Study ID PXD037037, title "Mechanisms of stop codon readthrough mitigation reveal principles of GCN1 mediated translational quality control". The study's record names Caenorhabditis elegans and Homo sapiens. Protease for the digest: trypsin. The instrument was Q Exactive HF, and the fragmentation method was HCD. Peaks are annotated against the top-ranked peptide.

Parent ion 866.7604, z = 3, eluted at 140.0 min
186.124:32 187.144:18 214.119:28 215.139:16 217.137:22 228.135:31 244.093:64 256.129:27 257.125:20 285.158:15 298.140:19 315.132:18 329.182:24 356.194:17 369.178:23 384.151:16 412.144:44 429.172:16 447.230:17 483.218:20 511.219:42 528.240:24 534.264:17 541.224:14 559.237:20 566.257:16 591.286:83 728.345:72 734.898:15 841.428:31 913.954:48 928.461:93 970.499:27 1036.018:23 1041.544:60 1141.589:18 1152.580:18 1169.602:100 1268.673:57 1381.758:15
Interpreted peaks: 447.230 (y4); 534.264 (y5 +S); 591.286 (y6 +G); 728.345 (y7 +H); 841.428 (y8 +L); 928.461 (y9 +S); 1041.544 (y10 +L); 1169.602 (y11 +Q); 1268.673 (y12 +V); 1381.758 (y13 +L); 734.898 (y14^2 +S); 913.954 (y18^2); 970.499 (y19^2 +I); 1036.018 (y20^2 +M); 244.093 (b3 +GDA); 315.132 (b4 +A); 429.172 (b5 +N); 528.240 (b6 +V); 1152.580 (y11-17); 412.144 (b5-17); 511.219 (b6-17); 186.124 (int(NV-28)); 214.119 (int(NV)); 228.135 (int(VQ)); 257.125 (int(AAN)); 285.158 (int(ANV)); 329.182 (int(QLS)); 356.194 (int(AANV))
Putative peptide: GDAANVMIGADDSLVQLSLHGSGTNR - high, 99%
Calculated monoisotopic mass: 2597.2504 Da; Mass error: +3.5 ppm; Intensity explained: 82%; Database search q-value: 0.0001; Organism: Caenorhabditis elegans